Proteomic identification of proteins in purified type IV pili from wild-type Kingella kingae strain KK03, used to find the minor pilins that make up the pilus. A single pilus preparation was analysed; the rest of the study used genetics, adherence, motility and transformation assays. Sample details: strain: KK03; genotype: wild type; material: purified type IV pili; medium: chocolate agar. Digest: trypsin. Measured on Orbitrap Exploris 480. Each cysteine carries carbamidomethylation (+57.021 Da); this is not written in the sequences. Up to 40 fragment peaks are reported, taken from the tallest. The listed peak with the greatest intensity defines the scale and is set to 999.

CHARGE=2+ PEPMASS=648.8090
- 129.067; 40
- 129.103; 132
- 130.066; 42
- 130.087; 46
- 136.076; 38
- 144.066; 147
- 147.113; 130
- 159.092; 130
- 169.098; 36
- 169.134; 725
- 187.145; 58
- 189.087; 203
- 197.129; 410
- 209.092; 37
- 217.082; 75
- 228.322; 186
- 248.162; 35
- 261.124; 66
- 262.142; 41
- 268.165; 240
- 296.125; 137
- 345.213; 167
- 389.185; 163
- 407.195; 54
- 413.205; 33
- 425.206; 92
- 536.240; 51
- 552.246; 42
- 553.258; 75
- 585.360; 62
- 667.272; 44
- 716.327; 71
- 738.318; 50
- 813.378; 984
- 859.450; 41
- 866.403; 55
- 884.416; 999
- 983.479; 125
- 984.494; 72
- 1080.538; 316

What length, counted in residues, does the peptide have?
11 residues in total.

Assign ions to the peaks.
- 147.113: y1 +K
- 262.142: y2 +D
- 425.206: y3 +Y
- 553.258: y4 +Q
- 716.327: y5 +Y
- 813.378: y6 +P
- 407.195: y6(2+)
- 884.416: y7 +A
- 983.479: y8 +V
- 1080.538: y9 +P
- 217.082: b2 +DT
- 413.205: b4 +PV
- 129.103: y1-H2O
- 130.087: y1-NH3
- 536.240: y4-NH3
- 866.403: y7-H2O
- 296.125: b3-H2O
- 189.087: a2
- 169.098: internal AP
- 169.134: internal PV-CO
- 197.129: internal PV
- 261.124: internal PY
- 268.165: internal PVA
- 389.185: internal PYQ
- 552.246: internal PYQY
- 667.272: internal PYQYD
- 136.076: imm. Y

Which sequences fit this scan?
DTPVAPYQYDK
ID confidence: 0.99

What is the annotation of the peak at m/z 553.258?
Identity of m/z 553.258: y4 - the last 4 residues (QYDK), charge 1+.

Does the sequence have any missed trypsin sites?
None present.